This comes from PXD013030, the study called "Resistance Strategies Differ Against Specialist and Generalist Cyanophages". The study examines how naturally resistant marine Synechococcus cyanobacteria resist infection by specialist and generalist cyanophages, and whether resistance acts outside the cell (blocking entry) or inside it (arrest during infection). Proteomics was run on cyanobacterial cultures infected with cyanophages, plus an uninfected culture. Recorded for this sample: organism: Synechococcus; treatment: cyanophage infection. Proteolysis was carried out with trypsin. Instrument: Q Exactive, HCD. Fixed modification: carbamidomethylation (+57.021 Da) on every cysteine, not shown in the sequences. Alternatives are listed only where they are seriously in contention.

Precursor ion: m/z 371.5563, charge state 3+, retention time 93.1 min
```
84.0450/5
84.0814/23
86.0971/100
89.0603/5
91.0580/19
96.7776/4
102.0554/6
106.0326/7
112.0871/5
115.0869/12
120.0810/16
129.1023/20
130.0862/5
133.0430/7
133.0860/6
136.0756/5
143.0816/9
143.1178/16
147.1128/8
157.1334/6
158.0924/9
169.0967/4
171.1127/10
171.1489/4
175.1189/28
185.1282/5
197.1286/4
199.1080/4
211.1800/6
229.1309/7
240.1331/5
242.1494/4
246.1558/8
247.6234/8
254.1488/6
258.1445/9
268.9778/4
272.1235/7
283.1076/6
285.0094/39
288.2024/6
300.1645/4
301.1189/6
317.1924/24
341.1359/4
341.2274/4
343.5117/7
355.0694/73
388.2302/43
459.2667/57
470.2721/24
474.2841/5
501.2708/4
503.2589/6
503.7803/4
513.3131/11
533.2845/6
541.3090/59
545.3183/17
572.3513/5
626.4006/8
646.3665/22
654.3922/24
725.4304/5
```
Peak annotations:
175.1189,y1
246.1558,y2
317.1924,y3
388.2302,y4
459.2667,y5
572.3513,y6
341.2274,b3
470.2721,b4
541.3090,b5
654.3922,b6
725.4304,b7
158.0924,y1-NH3
229.1309,y2-NH3
300.1645,y3-NH3
513.3131,a5
626.4006,a6
115.0869,internal AA-CO
143.0816,internal AA
157.1334,internal AL-CO
185.1282,internal AL
84.0450,imm E-H2O
86.0971,imm L/I
102.0554,imm E
112.0871,imm R-NH3
First choice: RALEALAAAAR
P(correct): 99%
Alternatives: none found
Modified residues: none
Elemental formula: C47H85N17O14
Calculated monoisotopic mass: 1111.6462 Da
Cleavages seen: 8 of 10
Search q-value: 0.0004